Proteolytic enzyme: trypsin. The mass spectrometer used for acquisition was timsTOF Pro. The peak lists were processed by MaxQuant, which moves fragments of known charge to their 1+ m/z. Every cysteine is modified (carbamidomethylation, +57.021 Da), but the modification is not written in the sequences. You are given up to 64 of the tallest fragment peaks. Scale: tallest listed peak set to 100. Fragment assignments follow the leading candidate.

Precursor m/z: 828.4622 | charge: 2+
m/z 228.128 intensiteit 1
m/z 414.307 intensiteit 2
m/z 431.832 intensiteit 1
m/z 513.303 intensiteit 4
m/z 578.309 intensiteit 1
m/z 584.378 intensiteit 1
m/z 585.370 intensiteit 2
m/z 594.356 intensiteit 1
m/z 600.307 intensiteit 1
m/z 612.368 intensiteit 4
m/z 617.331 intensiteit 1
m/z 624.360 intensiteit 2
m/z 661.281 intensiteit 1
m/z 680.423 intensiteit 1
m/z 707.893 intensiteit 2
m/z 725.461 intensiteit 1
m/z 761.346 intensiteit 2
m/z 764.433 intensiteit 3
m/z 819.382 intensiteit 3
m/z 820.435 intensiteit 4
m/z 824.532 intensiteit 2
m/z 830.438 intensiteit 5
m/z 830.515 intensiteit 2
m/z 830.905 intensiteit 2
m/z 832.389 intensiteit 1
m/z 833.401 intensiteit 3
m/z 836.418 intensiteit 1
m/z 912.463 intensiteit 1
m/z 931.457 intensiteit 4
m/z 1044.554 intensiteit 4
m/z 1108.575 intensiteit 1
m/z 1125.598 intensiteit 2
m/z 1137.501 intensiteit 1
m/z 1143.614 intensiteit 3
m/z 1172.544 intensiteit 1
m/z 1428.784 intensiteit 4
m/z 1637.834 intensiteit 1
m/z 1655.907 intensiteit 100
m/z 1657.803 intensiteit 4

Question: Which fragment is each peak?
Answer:
* 513.30 = b5
* 584.38 = a6
* 594.36 = b6-H2O
* 612.37 = b6
* 725.46 = b7
* 761.35 = y6
* 764.43 = y13^2+
* 824.53 = b8
* 832.39 = y7
* 931.46 = y8
* 1044.55 = y9
* 1125.60 = y10-H2O
* 1143.61 = y10
* 1428.78 = y12
* 1655.91 = p

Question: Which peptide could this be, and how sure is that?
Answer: {"AGVAK[+86.0368]VLVAQHDAYK": "90%"}

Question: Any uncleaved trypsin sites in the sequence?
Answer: No site was missed.

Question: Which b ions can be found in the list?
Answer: b5, b6, b7 and b8.